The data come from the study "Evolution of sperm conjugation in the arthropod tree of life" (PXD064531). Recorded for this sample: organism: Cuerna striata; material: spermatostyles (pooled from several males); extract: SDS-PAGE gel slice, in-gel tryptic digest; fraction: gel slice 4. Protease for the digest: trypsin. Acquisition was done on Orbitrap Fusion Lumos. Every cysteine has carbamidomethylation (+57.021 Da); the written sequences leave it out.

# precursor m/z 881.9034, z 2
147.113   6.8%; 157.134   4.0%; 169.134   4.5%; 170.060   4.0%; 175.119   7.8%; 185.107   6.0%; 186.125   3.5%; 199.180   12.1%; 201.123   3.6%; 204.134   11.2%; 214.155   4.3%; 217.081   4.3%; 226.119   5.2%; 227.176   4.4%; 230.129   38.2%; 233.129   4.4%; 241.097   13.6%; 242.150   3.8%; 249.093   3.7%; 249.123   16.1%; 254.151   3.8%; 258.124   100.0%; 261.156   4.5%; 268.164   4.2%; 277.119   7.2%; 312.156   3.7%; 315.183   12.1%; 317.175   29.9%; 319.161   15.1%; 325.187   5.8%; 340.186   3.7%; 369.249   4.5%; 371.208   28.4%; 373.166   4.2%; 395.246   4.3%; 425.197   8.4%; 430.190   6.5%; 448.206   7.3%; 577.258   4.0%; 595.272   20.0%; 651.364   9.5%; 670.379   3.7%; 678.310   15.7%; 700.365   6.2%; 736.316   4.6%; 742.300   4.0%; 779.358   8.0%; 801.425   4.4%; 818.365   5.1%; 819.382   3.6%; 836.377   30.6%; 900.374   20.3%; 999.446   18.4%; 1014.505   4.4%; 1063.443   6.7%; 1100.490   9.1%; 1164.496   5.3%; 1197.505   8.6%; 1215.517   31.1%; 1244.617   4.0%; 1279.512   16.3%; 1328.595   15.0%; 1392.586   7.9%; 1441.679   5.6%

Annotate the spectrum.
ion	m/z
y1 +K	147.113
y2 +G	204.134
y3 +D	319.161
y4 +E	448.206
y5 +F	595.272
y6 +M(+15.99)	742.300
y8 +GT	900.374
y9 +Y	1063.443
y10 +T	1164.496
y11 +D	1279.512
y12 +I	1392.586
b2 +WA	258.124
b3 +L	371.208
b6 +IDT	700.365
y2-H2O	186.125
y4-H2O	430.190
y5-H2O	577.258
y6-CH4SO	678.310
y7-CH4SO	779.358
y8-CH4SO	836.377
y9-CH4SO	999.446
y10-CH4SO	1100.490
y11-CH4SO	1215.517
y12-CH4SO	1328.595
y13-CH4SO	1441.679
a2	230.129
internal-LI-CO	199.180
internal-DT	217.081
internal-LI	227.176
internal-FE-CO	249.123
internal-FE	277.119

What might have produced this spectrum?
WALIDTYGTM(+15.99)FEDGK (99%)